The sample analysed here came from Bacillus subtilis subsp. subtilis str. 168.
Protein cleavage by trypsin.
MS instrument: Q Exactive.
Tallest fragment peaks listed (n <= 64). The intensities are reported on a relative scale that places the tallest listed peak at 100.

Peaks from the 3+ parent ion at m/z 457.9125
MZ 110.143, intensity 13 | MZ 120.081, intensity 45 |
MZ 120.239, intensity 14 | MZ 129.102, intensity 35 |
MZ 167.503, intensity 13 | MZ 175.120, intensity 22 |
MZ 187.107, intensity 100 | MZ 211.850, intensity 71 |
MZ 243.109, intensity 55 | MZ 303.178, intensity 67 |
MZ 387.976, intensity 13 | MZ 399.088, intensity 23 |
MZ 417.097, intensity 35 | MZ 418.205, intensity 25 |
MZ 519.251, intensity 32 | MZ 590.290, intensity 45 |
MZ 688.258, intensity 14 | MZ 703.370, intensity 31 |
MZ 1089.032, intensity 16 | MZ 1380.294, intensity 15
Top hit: DVNQIVIATDAGR, 99%
Molecular formula: C57H98N18O21
Calculated monoisotopic mass: 1370.7154 Da
Explained intensity: 55%
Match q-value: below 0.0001
Protein: DNA topoisomerase 3 (topB, P96583)
Residues: 96-108
Protein's organism: Bacillus subtilis
Ion assignments:
- y1, 175.120
- a2, 187.107
- NQ internal, 243.109
- y3, 303.178
- y4, 418.205
- y5, 519.251
- y6, 590.290
- y7, 703.370